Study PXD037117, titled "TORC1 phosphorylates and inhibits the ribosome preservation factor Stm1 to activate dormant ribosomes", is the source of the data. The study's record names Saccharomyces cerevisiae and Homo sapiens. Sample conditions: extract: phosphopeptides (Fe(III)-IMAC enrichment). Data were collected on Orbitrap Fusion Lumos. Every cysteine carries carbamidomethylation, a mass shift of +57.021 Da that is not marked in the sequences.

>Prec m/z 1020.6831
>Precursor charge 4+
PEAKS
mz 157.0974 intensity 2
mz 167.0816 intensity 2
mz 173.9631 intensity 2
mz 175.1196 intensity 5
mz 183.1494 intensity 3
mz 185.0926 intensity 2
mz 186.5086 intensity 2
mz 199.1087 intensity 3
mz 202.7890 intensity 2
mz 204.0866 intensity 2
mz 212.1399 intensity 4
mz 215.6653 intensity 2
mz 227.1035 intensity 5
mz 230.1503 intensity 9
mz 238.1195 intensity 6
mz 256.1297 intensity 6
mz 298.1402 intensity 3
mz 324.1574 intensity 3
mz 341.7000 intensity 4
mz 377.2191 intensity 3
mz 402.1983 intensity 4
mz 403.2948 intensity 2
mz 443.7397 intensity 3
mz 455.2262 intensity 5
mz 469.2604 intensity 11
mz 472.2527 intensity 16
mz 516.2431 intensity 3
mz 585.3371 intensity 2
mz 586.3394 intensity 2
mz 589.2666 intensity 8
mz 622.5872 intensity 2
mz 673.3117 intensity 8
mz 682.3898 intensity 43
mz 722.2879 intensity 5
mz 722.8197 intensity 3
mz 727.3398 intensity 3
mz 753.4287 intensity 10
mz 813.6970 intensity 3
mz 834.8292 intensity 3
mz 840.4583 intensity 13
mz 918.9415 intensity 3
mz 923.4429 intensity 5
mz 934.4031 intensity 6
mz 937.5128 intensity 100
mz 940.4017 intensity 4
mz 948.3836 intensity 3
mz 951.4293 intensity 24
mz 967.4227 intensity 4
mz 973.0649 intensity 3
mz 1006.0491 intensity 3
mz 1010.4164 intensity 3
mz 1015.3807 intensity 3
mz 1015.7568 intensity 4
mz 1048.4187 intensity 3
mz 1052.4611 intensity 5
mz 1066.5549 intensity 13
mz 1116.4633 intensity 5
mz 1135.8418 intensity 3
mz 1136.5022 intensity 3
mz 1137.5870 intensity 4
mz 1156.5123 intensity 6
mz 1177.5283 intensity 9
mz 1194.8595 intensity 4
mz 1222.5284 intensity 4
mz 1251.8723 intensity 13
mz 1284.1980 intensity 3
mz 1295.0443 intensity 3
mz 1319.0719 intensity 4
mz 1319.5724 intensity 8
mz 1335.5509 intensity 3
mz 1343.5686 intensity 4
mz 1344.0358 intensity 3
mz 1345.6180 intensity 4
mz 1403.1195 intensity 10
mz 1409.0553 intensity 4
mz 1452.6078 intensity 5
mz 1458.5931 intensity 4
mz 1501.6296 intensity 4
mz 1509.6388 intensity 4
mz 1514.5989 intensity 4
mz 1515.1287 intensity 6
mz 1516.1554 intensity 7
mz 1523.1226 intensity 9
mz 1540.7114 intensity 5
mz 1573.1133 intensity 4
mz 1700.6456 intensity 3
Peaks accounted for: 175.1196 [y(1) +R], 472.2527 [y(4) +PAE], 585.3371 [y(5) +L], 682.3898 [y(6) +P], 341.7000 [y(6)²⁺], 753.4287 [y(7) +A], 377.2191 [y(7)²⁺], 840.4583 [y(8) +S], 937.5128 [y(9) +P], 469.2604 [y(9)²⁺], 1066.5549 [y(10) +E], 1137.5870 [y(11) +A], 1540.7114 [y(14) +ENC], 1284.1980 [y(35)³⁺], 230.1503 [b(2) +TK], 402.1983 [b(4) +GD], 516.2431 [b(5) +N], 727.3398 [b(7) +PN], 951.4293 [b(9) +SH], 1177.5283 [b(11) +PE], 589.2666 [b(11)²⁺], 1345.6180 [b(13) +PA], 673.3117 [b(13)²⁺], 1052.4611 [b(19)²⁺], 1048.4187 [b(28)³⁺], 455.2262 [y(4)-NH3], 1319.0719 [y(24)-H3PO4²⁺], 1403.1195 [y(26)-H3PO4²⁺], 1516.1554 [y(28)-H3PO4²⁺], 212.1399 [b(2)-H2O], 934.4031 [b(9)-NH3], 1458.5931 [b(27)-H3PO4²⁺], 1523.1226 [b(28)-H3PO4²⁺], 923.4429 [a(9)], 157.0974 [internal-PS-CO], 167.0816 [internal-PS-H2O], 185.0926 [internal-PS], 199.1087 [internal-PE-CO], 227.1035 [internal-PE], 238.1195 [internal-APS-H2O], 256.1297 [internal-APS], 298.1402 [internal-EPA], 324.1574 [internal-PEP], 1319.5724 [y(24)-H3PO4²⁺ isotope]
Putative IDs: {"TKGDNPNSHPEPAPSCEREPS(ph)GDENCAEPSAPLPAER": 0.75, "TKGDNPNSHPEPAPS(ph)CEREPSGDENCAEPSAPLPAER": 0.25}
Precursor neutral mass: 4078.703 Da